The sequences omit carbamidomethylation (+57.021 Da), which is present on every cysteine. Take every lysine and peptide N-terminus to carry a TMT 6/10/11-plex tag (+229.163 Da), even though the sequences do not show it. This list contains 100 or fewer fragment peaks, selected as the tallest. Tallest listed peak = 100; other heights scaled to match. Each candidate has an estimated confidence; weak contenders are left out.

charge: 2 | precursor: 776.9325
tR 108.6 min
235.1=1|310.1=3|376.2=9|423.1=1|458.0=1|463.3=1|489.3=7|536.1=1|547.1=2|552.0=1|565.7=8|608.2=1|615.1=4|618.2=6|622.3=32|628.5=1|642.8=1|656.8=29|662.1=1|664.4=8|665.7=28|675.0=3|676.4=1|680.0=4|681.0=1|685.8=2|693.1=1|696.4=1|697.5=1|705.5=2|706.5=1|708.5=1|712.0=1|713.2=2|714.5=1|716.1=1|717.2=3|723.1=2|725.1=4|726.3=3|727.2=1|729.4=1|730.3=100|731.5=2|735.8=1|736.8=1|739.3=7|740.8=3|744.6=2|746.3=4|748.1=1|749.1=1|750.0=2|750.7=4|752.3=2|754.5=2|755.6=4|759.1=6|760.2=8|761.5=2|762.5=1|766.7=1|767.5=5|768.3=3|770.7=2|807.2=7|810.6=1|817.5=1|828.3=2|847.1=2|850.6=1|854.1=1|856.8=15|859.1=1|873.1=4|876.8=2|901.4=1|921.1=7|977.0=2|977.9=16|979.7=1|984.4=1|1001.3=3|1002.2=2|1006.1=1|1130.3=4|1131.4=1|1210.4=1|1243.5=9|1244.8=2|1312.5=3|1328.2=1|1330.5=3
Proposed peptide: LGFAGVVQEISFG
Assignment confidence: 90%
Formula: C70[13C]4H114N15[15N]O20 | Calculated mass: 1551.8500 Da | Share of listed intensity explained: 11% | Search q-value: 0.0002 | Observed mass: 1551.850 Da | Specificity: one end was not made by the enzyme | Stretches of unproven order: L1-A4, F12-G13
Fragment matches: 310.1 = y3 | 618.2 = b4 | 675.0 = b5 | 680.0 = y6 | 681.0 = y6 iso1 | 746.3 = a6 | 873.1 = b7 | 1001.3 = b8 | 1002.2 = b8 iso1 | 1130.3 = b9 | 1131.4 = b9 iso1 | 1243.5 = b10 | 1312.5 = b11-H2O | 1330.5 = b11

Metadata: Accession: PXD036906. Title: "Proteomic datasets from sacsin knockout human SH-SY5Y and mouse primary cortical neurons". Organism: Mus musculus. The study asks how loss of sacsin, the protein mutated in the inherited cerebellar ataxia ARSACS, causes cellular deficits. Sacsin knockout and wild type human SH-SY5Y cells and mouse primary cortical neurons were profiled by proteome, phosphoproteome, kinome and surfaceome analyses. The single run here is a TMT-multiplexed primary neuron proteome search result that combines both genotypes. Proteins were cut into peptides with trypsin. Which fragmentation method? CID. The fragment scans are low resolution (about ±0.5 m/z).